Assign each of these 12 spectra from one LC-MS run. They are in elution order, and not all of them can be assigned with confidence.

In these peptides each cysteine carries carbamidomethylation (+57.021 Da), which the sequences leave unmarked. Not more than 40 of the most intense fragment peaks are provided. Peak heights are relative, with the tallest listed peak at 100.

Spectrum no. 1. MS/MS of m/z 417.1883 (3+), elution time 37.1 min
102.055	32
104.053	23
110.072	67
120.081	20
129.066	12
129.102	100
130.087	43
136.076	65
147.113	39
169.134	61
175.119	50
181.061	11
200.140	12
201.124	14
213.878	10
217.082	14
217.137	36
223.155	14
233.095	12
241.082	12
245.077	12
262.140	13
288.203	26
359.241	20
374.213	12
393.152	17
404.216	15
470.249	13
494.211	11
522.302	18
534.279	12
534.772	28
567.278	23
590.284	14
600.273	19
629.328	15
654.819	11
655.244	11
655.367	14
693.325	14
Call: LMEDGHYAADK [90%]
Monoisotopic mass: 1248.5445 Da
Explained intensity: 48%
Peak assignments: 147.113 -> y1, 262.140 -> y2, 404.216 -> y4, 567.278 -> y5, 129.102 -> y1-H2O, 130.087 -> y1-NH3, 494.211 -> y9-H2O^2+, 217.137 -> a2, 102.055 -> immonium E, 104.053 -> immonium M, 110.072 -> immonium H, 136.076 -> immonium Y

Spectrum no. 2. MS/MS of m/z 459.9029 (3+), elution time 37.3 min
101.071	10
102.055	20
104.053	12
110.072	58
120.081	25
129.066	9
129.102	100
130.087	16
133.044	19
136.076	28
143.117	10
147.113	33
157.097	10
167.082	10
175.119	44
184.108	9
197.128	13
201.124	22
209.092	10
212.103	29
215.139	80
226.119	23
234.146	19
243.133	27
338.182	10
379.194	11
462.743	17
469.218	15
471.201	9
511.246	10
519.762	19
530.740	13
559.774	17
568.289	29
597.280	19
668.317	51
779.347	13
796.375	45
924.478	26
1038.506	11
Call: LEPNKQAQMYR [99%]
Monoisotopic mass: 1376.6871 Da
Explained intensity: 58%
Peak assignments: 175.119 -> y1, 338.182 -> y2, 469.218 -> y3, 597.280 -> y4, 668.317 -> y5, 796.375 -> y6, 924.478 -> y7, 462.743 -> y7^2+, 1038.506 -> y8, 519.762 -> y8^2+, 568.289 -> y9^2+, 379.194 -> y9^3+, 243.133 -> b2, 779.347 -> y6-NH3, 511.246 -> y8-NH3^2+, 559.774 -> y9-NH3^2+, 215.139 -> a2, 184.108 -> int. PN-CO, 212.103 -> int. PN, 101.071 -> immonium Q, 102.055 -> immonium E, 104.053 -> immonium M, 136.076 -> immonium Y

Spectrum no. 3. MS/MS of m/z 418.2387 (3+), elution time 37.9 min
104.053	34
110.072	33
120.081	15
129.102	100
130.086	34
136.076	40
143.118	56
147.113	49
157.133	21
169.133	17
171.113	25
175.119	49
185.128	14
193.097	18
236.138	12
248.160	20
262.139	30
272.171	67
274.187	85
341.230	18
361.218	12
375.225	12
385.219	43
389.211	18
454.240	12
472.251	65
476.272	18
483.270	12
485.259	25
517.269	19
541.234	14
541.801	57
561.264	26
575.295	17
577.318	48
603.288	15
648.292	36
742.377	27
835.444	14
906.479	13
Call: VALARPPGENTK [99%]
Monoisotopic mass: 1251.6935 Da
Explained intensity: 41%
Peak assignments: 147.113 -> y1, 248.160 -> y2, 742.377 -> y7, 485.259 -> y9^2+, 541.801 -> y10^2+, 577.318 -> y11^2+, 385.219 -> y11^3+, 171.113 -> b2, 129.102 -> y1-H2O, 130.086 -> y1-NH3, 143.118 -> a2, 341.230 -> int. LAR

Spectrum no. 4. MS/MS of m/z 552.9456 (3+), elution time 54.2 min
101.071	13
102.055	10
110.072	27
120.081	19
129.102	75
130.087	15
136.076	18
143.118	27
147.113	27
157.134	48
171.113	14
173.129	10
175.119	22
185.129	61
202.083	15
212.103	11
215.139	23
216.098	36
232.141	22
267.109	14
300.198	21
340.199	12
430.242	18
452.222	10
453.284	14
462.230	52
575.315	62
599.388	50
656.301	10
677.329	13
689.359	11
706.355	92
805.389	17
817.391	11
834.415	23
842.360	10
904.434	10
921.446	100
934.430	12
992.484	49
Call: LEEHFADTDPNKLK [90%]
Monoisotopic mass: 1655.8155 Da
Explained intensity: 26%
Peak assignments: 147.113 -> y1, 599.388 -> y5, 300.198 -> y5^2+, 656.301 -> b5, 842.360 -> b7, 129.102 -> y1-H2O, 130.087 -> y1-NH3, 215.139 -> a2, 102.055 -> immonium E, 110.072 -> immonium H, 120.081 -> immonium F
Further peaks fit a co-eluting peptide: IASQMITEGR (2+), giving 175.119 -> y1, 185.129 -> b2, 232.141 -> y2, 462.230 -> y4, 575.315 -> y5, 706.355 -> y6, 834.415 -> y7, 921.446 -> y8, 992.484 -> y9

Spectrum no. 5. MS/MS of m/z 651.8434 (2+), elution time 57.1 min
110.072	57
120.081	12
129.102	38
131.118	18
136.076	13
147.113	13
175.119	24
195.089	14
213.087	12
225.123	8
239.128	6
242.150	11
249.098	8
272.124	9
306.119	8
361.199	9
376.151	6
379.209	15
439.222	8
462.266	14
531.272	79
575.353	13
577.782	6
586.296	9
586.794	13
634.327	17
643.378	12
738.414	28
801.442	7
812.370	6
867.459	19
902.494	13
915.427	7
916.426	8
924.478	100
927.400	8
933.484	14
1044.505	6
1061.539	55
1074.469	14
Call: LQHGEYISLSR [99%]
Monoisotopic mass: 1301.6728 Da
Explained intensity: 66%
Peak assignments: 175.119 -> y1, 462.266 -> y4, 575.353 -> y5, 738.414 -> y6, 867.459 -> y7, 924.478 -> y8, 1061.539 -> y9, 531.272 -> y9^2+, 242.150 -> b2, 379.209 -> b3, 1044.505 -> y9-NH3, 586.296 -> y10-H2O^2+, 586.794 -> y10-NH3^2+, 225.123 -> b2-NH3, 361.199 -> b3-H2O, 195.089 -> int. HG, 110.072 -> immonium H, 136.076 -> immonium Y

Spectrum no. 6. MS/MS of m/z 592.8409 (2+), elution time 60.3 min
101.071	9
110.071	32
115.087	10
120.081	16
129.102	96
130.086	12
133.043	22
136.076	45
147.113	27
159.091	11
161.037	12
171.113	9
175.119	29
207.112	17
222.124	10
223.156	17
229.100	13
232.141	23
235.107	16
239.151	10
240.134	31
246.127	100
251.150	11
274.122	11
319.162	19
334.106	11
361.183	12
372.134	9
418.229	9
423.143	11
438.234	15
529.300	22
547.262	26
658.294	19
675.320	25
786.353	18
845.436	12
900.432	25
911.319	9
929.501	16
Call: VRLEELAQAR [60%]
Peak assignments: 175.119 -> y1, 929.501 -> y8, 239.151 -> b2-NH3, 101.071 -> immonium Q

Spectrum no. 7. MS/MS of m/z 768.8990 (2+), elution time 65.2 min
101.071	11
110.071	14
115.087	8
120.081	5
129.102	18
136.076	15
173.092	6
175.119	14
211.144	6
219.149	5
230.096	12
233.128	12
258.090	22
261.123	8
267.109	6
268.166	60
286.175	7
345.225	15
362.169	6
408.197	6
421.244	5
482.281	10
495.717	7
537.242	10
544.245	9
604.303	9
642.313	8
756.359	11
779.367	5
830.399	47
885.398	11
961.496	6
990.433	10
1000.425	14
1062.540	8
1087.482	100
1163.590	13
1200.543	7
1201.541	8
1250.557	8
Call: IPYTTGGTNTAEAIK [90%]
Monoisotopic mass: 1535.7831 Da
Explained intensity: 12%
Peak assignments: 961.496 -> y10, 1062.540 -> y11, 1163.590 -> y12, 211.144 -> b2, 129.102 -> y1-H2O, 136.076 -> immonium Y
Further peaks fit a co-eluting peptide: ATLYPCPETAQER (2+), giving 173.092 -> b2, 175.119 -> y1, 286.175 -> b3, 604.303 -> y5, 830.399 -> y7, 990.433 -> y8, 1087.482 -> y9

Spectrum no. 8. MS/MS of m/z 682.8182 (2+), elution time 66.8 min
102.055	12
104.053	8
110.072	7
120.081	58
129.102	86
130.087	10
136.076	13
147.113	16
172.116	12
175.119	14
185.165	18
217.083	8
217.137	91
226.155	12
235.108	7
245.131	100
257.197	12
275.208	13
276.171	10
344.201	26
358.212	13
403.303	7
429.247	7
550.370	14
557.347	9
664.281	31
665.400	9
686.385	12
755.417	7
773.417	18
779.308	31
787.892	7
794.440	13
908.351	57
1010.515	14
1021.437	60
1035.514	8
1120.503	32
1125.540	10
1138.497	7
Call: MLVIEDCQNSR [99%]
Monoisotopic mass: 1363.6224 Da
Explained intensity: 51%
Peak assignments: 175.119 -> y1, 664.281 -> y5, 779.308 -> y6, 908.351 -> y7, 1021.437 -> y8, 1120.503 -> y9, 245.131 -> b2, 344.201 -> b3, 217.137 -> a2, 102.055 -> immonium E, 104.053 -> immonium M

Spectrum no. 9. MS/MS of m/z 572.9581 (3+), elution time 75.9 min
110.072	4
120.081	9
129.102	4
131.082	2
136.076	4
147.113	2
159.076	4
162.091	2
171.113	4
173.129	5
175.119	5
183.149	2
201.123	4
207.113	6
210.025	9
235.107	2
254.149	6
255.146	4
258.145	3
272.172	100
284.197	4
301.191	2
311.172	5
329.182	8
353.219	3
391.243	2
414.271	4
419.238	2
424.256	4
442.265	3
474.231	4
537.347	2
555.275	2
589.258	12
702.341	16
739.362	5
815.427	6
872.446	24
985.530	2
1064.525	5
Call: FSPLAHPIDPSASSYK [90%]
Monoisotopic mass: 1715.8519 Da
Explained intensity: 14%
Peak assignments: 147.113 -> y1, 555.275 -> y5, 739.362 -> y7, 1064.525 -> y10, 235.107 -> b2, 129.102 -> y1-H2O, 207.113 -> a2, 110.072 -> immonium H, 120.081 -> immonium F, 136.076 -> immonium Y

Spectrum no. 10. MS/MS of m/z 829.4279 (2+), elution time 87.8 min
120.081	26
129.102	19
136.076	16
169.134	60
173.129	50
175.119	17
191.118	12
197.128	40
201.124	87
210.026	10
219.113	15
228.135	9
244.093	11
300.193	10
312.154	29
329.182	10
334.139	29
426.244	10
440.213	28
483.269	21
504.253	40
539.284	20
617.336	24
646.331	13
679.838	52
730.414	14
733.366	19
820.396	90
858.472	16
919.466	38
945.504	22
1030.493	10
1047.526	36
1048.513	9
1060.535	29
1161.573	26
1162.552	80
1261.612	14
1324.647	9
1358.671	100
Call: SIVPVDQVSSYGPGPR [99%]
Monoisotopic mass: 1656.8471 Da
Explained intensity: 74%
Peak assignments: 175.119 -> y1, 426.244 -> y4, 483.269 -> y5, 646.331 -> y6, 733.366 -> y7, 820.396 -> y8, 919.466 -> y9, 1047.526 -> y10, 1162.552 -> y11, 1261.612 -> y12, 1358.671 -> y13, 679.838 -> y13^2+, 201.124 -> b2, 300.193 -> b3, 1030.493 -> y10-NH3, 173.129 -> a2, 169.134 -> int. VP-CO, 197.128 -> int. VP, 228.135 -> int. QV, 244.093 -> int. DQ, 312.154 -> int. PVD, 440.213 -> int. PVDQ, 539.284 -> int. PVDQV, 136.076 -> immonium Y

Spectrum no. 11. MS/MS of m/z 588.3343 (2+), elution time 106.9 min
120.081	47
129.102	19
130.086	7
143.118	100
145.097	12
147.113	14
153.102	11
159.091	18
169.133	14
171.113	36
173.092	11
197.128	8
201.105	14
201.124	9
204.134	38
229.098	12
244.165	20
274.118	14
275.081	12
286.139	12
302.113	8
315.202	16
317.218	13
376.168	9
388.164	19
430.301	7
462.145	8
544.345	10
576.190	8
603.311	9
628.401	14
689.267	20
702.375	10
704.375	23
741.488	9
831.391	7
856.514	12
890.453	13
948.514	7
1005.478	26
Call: ATFDITLVAPK [99%]
Monoisotopic mass: 1174.6598 Da
Explained intensity: 27%
Peak assignments: 147.113 -> y1, 244.165 -> y2, 315.202 -> y3, 628.401 -> y6, 741.488 -> y7, 856.514 -> y8, 173.092 -> b2, 129.102 -> y1-H2O, 130.086 -> y1-NH3, 145.097 -> a2, 120.081 -> immonium F

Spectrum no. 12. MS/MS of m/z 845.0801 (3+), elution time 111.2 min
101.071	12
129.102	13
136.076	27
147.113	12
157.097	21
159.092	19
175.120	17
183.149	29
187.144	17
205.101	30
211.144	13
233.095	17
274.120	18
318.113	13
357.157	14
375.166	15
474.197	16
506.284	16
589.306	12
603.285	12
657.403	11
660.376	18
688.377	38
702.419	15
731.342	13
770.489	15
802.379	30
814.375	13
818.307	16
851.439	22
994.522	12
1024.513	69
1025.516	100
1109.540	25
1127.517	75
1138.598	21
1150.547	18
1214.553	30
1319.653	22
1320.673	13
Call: RGFEVVYM(+15.99)TDPIDEYSVQQLK [90%]
Monoisotopic mass: 2532.2206 Da
Explained intensity: 26%
Peak assignments: 147.113 -> y1, 702.419 -> y6, 994.522 -> y8, 1109.540 -> y9, 589.306 -> b5, 688.377 -> b6, 851.439 -> b7, 1214.553 -> b10, 129.102 -> y1-H2O, 1150.547 -> b10-CH4SO, 101.071 -> immonium Q, 136.076 -> immonium Y

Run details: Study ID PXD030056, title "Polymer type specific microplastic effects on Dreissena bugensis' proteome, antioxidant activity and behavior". Organism(s): Dreissena rostriformis bugensis. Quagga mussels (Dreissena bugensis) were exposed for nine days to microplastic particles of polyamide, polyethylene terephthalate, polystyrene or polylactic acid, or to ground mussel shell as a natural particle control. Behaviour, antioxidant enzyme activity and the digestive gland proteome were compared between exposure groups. Conditions of this sample: material: digestive gland. The proteins had been digested by trypsin. Instrument of acquisition: Q Exactive HF-X.